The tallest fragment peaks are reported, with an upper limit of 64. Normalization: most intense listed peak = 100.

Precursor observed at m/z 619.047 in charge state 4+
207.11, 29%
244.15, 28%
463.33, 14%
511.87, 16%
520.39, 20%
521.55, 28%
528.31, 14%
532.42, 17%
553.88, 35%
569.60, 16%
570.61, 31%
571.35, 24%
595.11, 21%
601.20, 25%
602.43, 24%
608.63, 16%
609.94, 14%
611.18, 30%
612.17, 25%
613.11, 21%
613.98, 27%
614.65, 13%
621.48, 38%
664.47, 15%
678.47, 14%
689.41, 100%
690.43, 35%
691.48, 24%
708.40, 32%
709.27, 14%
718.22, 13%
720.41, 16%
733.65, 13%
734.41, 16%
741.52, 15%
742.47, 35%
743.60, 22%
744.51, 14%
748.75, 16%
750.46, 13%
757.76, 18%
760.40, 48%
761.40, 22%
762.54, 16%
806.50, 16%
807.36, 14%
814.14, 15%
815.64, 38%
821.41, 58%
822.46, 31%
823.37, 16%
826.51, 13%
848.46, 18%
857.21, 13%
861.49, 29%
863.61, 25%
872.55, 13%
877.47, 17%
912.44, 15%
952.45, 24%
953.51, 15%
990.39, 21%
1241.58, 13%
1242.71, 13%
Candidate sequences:
1) SFSKEELMSSDLEETAGSTSIPK [fairly high]
Formula: C104H169N25O42S | Cleavages seen: 10 of 22 | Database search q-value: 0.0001 | Organism: Homo sapiens | Order taken from the database: S1-E6, S10-D11, L12-E13, G17-I21, P22-K23
Interpreted peaks: {"244.15": "y2", "689.41": "y7", "760.40": "y8", "861.49": "y9", "990.39": "y10", "708.40": "b6", "821.41": "b7", "952.45": "b8", "520.39": "b9(2+)", "1241.58": "b11", "621.48": "b11(2+)", "742.47": "b13(2+)", "528.31": "y5-NH3", "848.46": "b15-H2O(2+)", "912.44": "b17-H2O(2+)", "207.11": "a2", "718.22": "y20(3+) or y14(2+)", "614.65": "p-H2O(4+)", "690.43": "y7+i", "709.27": "b6+i", "822.46": "b7+i", "953.51": "b8+i", "1242.71": "b11+i"}

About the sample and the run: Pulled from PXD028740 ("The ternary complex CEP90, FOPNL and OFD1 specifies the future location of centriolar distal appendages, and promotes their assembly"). Derived from Homo sapiens. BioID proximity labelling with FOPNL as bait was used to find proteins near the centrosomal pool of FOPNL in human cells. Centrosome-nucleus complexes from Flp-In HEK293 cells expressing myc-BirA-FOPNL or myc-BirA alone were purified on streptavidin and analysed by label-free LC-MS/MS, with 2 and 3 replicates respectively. Sample details: strain: HEK293 Flp-In T-REx; material: centrosome-nucleus complexes; extract: streptavidin pull-down (BioID). The proteins had been digested by trypsin. Instrument: Orbitrap Fusion, CID. Fragments were measured at unit resolution, so match them within 0.5 m/z.